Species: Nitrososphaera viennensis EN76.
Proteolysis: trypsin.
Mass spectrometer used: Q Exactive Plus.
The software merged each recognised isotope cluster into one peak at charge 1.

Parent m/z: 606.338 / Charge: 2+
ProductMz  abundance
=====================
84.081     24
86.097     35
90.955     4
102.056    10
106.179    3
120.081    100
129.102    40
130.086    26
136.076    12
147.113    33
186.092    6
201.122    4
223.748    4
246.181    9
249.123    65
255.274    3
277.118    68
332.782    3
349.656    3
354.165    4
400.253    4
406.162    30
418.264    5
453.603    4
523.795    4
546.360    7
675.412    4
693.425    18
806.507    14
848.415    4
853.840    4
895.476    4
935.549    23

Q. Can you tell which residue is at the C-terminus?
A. Lysine [K].

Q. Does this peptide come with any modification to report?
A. No, none to report.

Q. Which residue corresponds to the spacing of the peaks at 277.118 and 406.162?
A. gap=129.044; residue=glutamate (E); residue mass=129.043

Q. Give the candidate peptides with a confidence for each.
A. FEEIFKTAVK
Confidence in the match: 0.99

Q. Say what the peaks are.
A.
immonium K-NH3 84.081
immonium L/I 86.097
immonium E 102.056
immonium F 120.081
y1-H2O 129.102
y1-NH3 130.086
y1 147.113
y2 246.181
a2 249.123
b2 277.118
y4-H2O 400.253
b3 406.162
y4 418.264
y9-H2O++ 523.795
y5 546.360
y6-H2O 675.412
y6 693.425
y7 806.507
y8 935.549

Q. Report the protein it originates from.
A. Uncharacterized protein (NVIE_004690, A0A060HH37), residues 43 to 52.

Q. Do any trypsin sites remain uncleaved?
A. Missed after K6; count 1.

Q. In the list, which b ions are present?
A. b2 and b3.

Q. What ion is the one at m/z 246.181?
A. The peak at m/z 246.181 comes from y2, that is, the last 2 residues (VK), charge 1+.